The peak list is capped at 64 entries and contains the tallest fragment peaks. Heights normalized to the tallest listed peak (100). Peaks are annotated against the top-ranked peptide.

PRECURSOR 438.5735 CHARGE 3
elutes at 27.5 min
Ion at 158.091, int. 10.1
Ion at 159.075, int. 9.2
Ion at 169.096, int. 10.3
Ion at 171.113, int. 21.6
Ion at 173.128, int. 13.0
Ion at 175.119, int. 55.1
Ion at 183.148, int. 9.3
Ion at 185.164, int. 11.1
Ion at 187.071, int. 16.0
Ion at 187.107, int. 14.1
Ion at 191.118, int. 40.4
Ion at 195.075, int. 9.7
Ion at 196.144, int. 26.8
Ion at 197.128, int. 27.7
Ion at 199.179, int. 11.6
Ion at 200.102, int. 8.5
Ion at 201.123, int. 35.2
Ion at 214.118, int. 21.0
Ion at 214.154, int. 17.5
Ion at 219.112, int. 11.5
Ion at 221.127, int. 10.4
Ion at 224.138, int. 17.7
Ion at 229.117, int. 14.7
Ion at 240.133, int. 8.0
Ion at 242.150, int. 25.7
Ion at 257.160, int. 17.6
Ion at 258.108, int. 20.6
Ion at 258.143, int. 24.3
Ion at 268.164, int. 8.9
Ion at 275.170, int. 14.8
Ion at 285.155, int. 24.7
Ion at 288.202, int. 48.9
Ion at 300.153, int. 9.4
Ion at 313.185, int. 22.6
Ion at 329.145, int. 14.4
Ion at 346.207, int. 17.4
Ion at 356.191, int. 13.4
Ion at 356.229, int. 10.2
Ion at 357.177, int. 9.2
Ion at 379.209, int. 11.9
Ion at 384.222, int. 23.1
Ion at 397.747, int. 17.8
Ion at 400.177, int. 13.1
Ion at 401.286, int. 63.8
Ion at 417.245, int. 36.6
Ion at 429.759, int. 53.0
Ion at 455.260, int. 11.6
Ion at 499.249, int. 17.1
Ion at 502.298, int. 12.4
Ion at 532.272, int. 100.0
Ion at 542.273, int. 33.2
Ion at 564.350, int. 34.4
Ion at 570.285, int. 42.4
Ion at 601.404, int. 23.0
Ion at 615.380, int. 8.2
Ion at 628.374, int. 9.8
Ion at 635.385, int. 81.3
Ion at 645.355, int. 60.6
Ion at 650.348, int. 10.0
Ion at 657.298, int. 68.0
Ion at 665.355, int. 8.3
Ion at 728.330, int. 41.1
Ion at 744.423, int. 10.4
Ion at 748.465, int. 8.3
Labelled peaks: 171.113 is b2+; 214.118 is int. AAA; 214.154 is a3+; 224.138 is b3-H2O+; 242.150 is b3+; 257.160 is y2-H2O+; 258.108 is int. AAD; 258.143 is y2-NH3+; 275.170 is y2+; 285.155 is int. AAAA; 300.153 is int. LDA; 313.185 is b4+; 329.145 is int. AAAD; 346.207 is y3+; 356.229 is a5+; 357.177 is int. AADV; 384.222 is b5+; 417.245 is y4+; 455.260 is b6+; 532.272 is y5+; 570.285 is b7+; 645.355 is y6+; 744.423 is y7+
Ranking:
- VAAAAADVLDAAQK: 0.99
Mods: none
Chemical formula: C56H96N16O20
Calculated mass: 1312.6987 Da
Error: -0.0 ppm
Bond coverage: 11 of 13
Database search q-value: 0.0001

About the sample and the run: Material from Nicotiana benthamiana was analysed. The sample: material: leaf; treatment: biotin labelling; time: 2 h; extract: streptavidin enrichment of biotinylated proteins. The sample was digested using trypsin. The measurements used Q Exactive as the mass spectrometer and HCD for fragmentation.